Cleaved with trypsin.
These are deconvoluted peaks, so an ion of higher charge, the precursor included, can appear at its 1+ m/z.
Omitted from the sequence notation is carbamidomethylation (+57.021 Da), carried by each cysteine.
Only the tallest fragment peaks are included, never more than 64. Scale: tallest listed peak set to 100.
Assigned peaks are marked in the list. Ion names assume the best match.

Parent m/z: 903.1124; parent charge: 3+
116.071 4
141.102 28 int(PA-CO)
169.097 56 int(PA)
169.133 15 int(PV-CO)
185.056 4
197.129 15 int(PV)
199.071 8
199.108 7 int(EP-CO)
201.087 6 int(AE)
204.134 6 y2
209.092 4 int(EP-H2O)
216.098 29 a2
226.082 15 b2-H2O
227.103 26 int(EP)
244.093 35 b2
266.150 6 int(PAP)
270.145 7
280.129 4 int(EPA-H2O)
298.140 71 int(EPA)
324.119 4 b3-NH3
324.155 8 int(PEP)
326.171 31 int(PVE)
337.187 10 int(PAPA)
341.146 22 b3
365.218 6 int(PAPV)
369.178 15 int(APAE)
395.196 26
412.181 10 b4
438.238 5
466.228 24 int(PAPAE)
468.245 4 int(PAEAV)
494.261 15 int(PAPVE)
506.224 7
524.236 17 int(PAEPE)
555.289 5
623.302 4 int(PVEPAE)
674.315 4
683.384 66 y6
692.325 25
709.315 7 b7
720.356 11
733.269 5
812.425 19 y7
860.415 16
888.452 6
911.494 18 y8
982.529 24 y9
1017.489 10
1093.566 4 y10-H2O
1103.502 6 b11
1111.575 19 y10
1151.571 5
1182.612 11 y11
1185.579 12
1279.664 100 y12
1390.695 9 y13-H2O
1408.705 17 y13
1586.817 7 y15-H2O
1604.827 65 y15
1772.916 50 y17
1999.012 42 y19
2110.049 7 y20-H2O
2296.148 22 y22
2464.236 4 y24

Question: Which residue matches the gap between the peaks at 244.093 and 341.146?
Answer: Observed 97.053, residue mass 97.053, matched to proline (P).

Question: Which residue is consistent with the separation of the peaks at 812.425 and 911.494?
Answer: With a residue mass of 99.068, valine (V) matches the gap of 99.069.

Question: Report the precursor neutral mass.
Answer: The calculation (m/z − 1.00728) × 3 returns 2706.315 Da.

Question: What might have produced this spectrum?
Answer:
#1 NEPAPAEPEPAPVEPAEAVEPRPEGK 0.99

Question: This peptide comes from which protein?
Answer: Synapse-associated protein of 47 kDa isoform X1 (LOC118277781, A0A9R0ES29, Spodoptera frugiperda), residues 81 to 106.

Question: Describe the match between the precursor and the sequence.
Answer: m/z (calc) = 903.1118; error = +0.6 ppm.

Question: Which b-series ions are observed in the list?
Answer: b2, b3, b4, b7 and b11.